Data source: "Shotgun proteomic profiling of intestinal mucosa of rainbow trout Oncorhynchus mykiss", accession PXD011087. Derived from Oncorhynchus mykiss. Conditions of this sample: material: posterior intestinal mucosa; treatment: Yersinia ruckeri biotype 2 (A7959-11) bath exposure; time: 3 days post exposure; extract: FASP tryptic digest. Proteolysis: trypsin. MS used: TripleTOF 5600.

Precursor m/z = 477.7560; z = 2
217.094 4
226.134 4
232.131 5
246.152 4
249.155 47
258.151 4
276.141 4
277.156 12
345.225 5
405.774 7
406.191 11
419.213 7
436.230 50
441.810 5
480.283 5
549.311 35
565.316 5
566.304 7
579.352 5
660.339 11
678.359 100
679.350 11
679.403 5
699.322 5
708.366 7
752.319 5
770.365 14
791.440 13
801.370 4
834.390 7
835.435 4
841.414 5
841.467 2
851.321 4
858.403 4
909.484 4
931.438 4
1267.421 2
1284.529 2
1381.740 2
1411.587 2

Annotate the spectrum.
m/z 249.16: a2
m/z 277.16: b2
m/z 406.19: b3
m/z 436.23: y4
m/z 549.31: y5
m/z 660.34: y6-H2O
m/z 678.36: y6
m/z 791.44: y7

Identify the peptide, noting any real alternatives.
YIEIGFGR 99%

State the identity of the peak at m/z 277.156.
The annotation at m/z 277.156 is b2, which stands for the first 2 residues (YI), charge 1+.

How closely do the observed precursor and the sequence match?
The error is +0.4 ppm, given a calculated m/z of 477.7558.

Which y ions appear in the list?
y4, y5, y6 and y7.

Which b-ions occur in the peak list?
b2 and b3.